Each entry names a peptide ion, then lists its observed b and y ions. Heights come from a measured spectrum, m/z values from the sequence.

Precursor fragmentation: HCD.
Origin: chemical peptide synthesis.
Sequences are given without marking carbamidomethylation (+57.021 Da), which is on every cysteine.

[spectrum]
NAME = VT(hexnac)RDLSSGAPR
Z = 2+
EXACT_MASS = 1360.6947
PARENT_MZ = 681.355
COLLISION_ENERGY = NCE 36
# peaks
MZ=175.119|INT=53 <y1>
MZ=272.172|INT=30 <y2>
MZ=400.230|INT=10 <y4>
MZ=479.757|INT=32 <y9^2+>
MZ=487.262|INT=12 <y5>
MZ=574.294|INT=37 <y6>
MZ=675.331|INT=27 <b4>
MZ=687.378|INT=100 <y7>
MZ=802.405|INT=59 <y8>
MZ=1019.500|INT=9 <b8>
MZ=1090.537|INT=41 <b9>
MZ=1187.590|INT=7 <b10>

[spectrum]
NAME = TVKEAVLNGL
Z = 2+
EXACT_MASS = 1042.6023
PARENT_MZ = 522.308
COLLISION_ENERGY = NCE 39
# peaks
MZ=132.102|INT=84 <y1>
MZ=189.123|INT=99 <y2>
MZ=201.123|INT=34 <b2>
MZ=265.153|INT=1 <b5^2+>
MZ=303.166|INT=22 <y3>
MZ=329.218|INT=8 <b3>
MZ=371.229|INT=12 <b7^2+>
MZ=416.250|INT=2 <y4>
MZ=428.250|INT=100 <b8^2+>
MZ=456.761|INT=1 <b9^2+>
MZ=458.261|INT=30 <b4>
MZ=529.298|INT=54 <b5>
MZ=628.366|INT=59 <b6>
MZ=741.451|INT=15 <b7>
MZ=843.493|INT=9 <y8>
MZ=855.493|INT=2 <b8>
MZ=912.515|INT=1 <b9>

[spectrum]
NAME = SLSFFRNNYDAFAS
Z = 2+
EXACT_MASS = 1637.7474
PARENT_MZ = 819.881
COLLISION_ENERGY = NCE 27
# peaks
MZ=106.050|INT=6 <y1>
MZ=177.087|INT=31 <y2>
MZ=201.123|INT=31 <b2>
MZ=288.155|INT=12 <b3>
MZ=324.155|INT=18 <y3>
MZ=395.193|INT=4 <y4>
MZ=435.224|INT=2 <b4>
MZ=483.743|INT=3 <b8^2+>
MZ=510.219|INT=2 <y5>
MZ=565.275|INT=8 <b9^2+>
MZ=582.292|INT=2 <b5>
MZ=622.788|INT=70 <b10^2+>
MZ=658.307|INT=65 <b11^2+>
MZ=676.307|INT=1 <y11^2+>
MZ=731.841|INT=13 <b12^2+>
MZ=738.393|INT=8 <b6>
MZ=767.360|INT=8 <b13^2+>
MZ=852.436|INT=5 <b7>
MZ=966.479|INT=12 <b8>
MZ=1057.470|INT=4 <y9>
MZ=1129.542|INT=19 <b9>
MZ=1204.538|INT=6 <y10>
MZ=1244.569|INT=39 <b10>
MZ=1315.607|INT=100 <b11>
MZ=1351.607|INT=4 <y11>
MZ=1438.639|INT=7 <y12>
MZ=1462.675|INT=23 <b12>

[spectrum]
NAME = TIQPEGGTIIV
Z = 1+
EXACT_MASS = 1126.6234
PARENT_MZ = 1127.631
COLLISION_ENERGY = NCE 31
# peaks
MZ=215.139|INT=35 <b2>
MZ=343.198|INT=61 <b3>
MZ=683.336|INT=24 <b7>
MZ=784.384|INT=31 <b8>
MZ=785.440|INT=100 <y8>
MZ=897.468|INT=22 <b9>

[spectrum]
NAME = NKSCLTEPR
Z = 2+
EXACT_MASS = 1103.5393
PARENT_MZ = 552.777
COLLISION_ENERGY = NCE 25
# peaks
MZ=175.119|INT=2 <y1>
MZ=243.145|INT=28 <b2>
MZ=272.172|INT=60 <y2>
MZ=330.177|INT=10 <b3>
MZ=401.214|INT=6 <y3>
MZ=417.195|INT=1 <b7^2+>
MZ=490.208|INT=3 <b4>
MZ=495.755|INT=19 <y8^2+>
MZ=502.262|INT=11 <y4>
MZ=603.292|INT=4 <b5>
MZ=615.346|INT=9 <y5>
MZ=704.340|INT=2 <b6>
MZ=775.377|INT=25 <y6>
MZ=833.382|INT=30 <b7>
MZ=862.409|INT=100 <y7>

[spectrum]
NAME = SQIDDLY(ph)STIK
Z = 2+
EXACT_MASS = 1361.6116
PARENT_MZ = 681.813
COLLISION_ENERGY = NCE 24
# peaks
MZ=147.113|INT=5 <y1>
MZ=216.098|INT=100 <b2>
MZ=260.197|INT=2 <y2>
MZ=329.182|INT=19 <b3>
MZ=361.245|INT=1 <y3>
MZ=444.209|INT=6 <b4>
MZ=448.277|INT=6 <y4>
MZ=559.236|INT=5 <b5>
MZ=574.268|INT=12 <y9^2+>
MZ=638.297|INT=3 <y10^2+>
MZ=672.320|INT=7 <b6>
MZ=691.306|INT=23 <y5>
MZ=804.390|INT=13 <y6>
MZ=915.350|INT=1 <b7>
MZ=919.417|INT=24 <y7>
MZ=1034.444|INT=77 <y8>
MZ=1147.528|INT=86 <y9>

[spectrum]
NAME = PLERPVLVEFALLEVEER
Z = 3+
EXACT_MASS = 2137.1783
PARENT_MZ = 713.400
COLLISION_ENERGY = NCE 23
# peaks
MZ=175.119|INT=5 <y1>
MZ=304.162|INT=9 <y2>
MZ=387.703|INT=4 <y6^2+>
MZ=403.250|INT=4 <b7^2+>
MZ=433.204|INT=18 <y3>
MZ=444.245|INT=5 <y7^2+>
MZ=452.784|INT=12 <b8^2+>
MZ=479.764|INT=2 <y8^2+>
MZ=517.306|INT=33 <b9^2+>
MZ=532.273|INT=31 <y4>
MZ=553.298|INT=5 <y9^2+>
MZ=590.840|INT=46 <b10^2+>
MZ=617.819|INT=2 <y10^2+>
MZ=626.358|INT=100 <b11^2+>
MZ=661.315|INT=68 <y5>
MZ=682.900|INT=61 <b12^2+>
MZ=739.443|INT=25 <b13^2+>
MZ=774.399|INT=66 <y6>
MZ=803.964|INT=21 <b14^2+>
MZ=805.493|INT=10 <b7>
MZ=853.498|INT=11 <b15^2+>
MZ=887.483|INT=36 <y7>
MZ=904.561|INT=8 <b8>
MZ=918.019|INT=5 <b16^2+>
MZ=958.520|INT=14 <y8>
MZ=982.541|INT=4 <b17^2+>
MZ=1033.604|INT=14 <b9>
MZ=1105.589|INT=9 <y9>
MZ=1180.672|INT=2 <b10>
MZ=1234.631|INT=2 <y10>
MZ=1251.710|INT=8 <b11>
MZ=1364.794|INT=4 <b12>

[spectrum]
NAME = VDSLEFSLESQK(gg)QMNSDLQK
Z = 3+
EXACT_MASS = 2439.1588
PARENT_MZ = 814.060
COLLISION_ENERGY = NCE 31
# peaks
MZ=147.113|INT=26 <y1>
MZ=215.103|INT=100 <b2>
MZ=275.171|INT=30 <y2>
MZ=302.135|INT=85 <b3>
MZ=388.255|INT=29 <y3>
MZ=415.219|INT=12 <b4>
MZ=503.282|INT=17 <y4>
MZ=544.261|INT=16 <b5>
MZ=590.314|INT=39 <y5>
MZ=603.301|INT=13 <y9^2+>
MZ=667.330|INT=7 <y10^2+>
MZ=691.330|INT=5 <b6>
MZ=704.357|INT=66 <y6>
MZ=710.846|INT=24 <y11^2+>
MZ=775.367|INT=23 <y12^2+>
MZ=831.909|INT=15 <y13^2+>
MZ=835.398|INT=62 <y7>
MZ=875.425|INT=25 <y14^2+>
MZ=948.960|INT=40 <y15^2+>
MZ=963.456|INT=54 <y8>
MZ=1013.481|INT=32 <y16^2+>
MZ=1070.023|INT=6 <y17^2+>
MZ=1113.539|INT=11 <y18^2+>
MZ=1171.052|INT=10 <y19^2+>
MZ=1205.594|INT=33 <y9>
MZ=1235.579|INT=7 <b11>
MZ=1333.653|INT=7 <y10>
MZ=1420.685|INT=32 <y11>
MZ=1549.728|INT=9 <y12>

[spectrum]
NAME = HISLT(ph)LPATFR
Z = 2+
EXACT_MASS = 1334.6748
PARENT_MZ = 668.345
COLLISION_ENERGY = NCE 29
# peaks
MZ=175.119|INT=11 <y1>
MZ=251.150|INT=100 <b2>
MZ=322.187|INT=2 <y2>
MZ=338.182|INT=9 <b3>
MZ=423.235|INT=2 <y3>
MZ=451.266|INT=6 <b4>
MZ=494.272|INT=4 <y4>
MZ=591.325|INT=51 <y5>
MZ=704.409|INT=34 <y6>
MZ=745.364|INT=5 <b6>
MZ=1085.539|INT=42 <y9>
MZ=1198.623|INT=6 <y10>

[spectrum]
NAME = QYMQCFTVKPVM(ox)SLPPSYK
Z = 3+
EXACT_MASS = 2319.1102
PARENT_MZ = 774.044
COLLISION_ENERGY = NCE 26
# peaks
MZ=147.113|INT=11 <y1>
MZ=292.129|INT=32 <b2>
MZ=423.170|INT=26 <b3>
MZ=567.797|INT=42 <y10^2+>
MZ=591.314|INT=68 <y5>
MZ=631.844|INT=53 <y11^2+>
MZ=681.378|INT=21 <y12^2+>
MZ=731.902|INT=58 <y13^2+>
MZ=791.430|INT=16 <y7>
MZ=805.437|INT=68 <y14^2+>
MZ=885.452|INT=100 <y15^2+>
MZ=938.465|INT=11 <y8>
MZ=949.481|INT=53 <y16^2+>
MZ=1015.001|INT=63 <y17^2+>
MZ=1096.533|INT=11 <y18^2+>
MZ=1134.586|INT=26 <y10>